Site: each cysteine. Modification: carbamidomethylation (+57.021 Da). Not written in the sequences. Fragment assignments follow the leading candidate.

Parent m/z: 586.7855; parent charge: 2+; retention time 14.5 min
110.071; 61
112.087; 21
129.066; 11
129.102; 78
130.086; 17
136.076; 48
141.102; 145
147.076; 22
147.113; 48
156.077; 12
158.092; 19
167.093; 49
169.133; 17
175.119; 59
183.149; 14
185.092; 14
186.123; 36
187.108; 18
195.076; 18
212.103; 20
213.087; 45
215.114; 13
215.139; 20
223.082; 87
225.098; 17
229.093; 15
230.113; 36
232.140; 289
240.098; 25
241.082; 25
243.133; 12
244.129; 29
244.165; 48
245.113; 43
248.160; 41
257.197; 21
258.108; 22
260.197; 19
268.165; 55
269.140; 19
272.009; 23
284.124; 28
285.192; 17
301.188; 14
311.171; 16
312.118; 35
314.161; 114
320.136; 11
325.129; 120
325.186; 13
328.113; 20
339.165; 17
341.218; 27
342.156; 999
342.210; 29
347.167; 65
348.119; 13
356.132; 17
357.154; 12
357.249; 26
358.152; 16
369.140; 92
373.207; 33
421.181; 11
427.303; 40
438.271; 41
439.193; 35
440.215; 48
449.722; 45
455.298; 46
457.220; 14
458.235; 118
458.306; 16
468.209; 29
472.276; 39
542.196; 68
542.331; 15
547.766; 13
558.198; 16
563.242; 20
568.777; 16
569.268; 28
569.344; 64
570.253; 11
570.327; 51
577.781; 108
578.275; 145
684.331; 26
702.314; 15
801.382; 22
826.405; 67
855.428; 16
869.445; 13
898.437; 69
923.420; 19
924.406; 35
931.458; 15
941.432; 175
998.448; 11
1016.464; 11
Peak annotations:
175.119: y1
232.140: y2
347.167: y3
563.242: y5
458.235: y8²⁺
258.108: b2
826.405: b7
941.432: b8
998.448: b9
158.092: y1-NH3
215.114: y2-NH3
702.314: y6-NH3
801.382: y7-NH3
898.437: y8-NH3
449.722: y8-NH3²⁺
240.098: b2-H2O
241.082: b2-NH3
923.420: b8-H2O
924.406: b8-NH3
230.113: a2
577.781: prec-H2O²⁺
578.275: prec-NH3²⁺
684.331: PVRTDD internal
112.087: immonium R-NH3
Peptide call: QEPVRTDDGR - very strong
Formula: C46H77N17O19
Calculated monoisotopic mass: 1171.5582 Da
Matched intensity: 30%
Backbone bonds with an ion: 5 of 9
Observed mass: 1171.556 Da

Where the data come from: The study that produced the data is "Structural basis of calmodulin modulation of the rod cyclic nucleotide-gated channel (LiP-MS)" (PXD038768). Sample origin: Bos taurus. Conditions of this sample: material: rod outer segment membranes. Protein digestion was performed with trypsin. Instrument and fragmentation method: Orbitrap Exploris 480, HCD.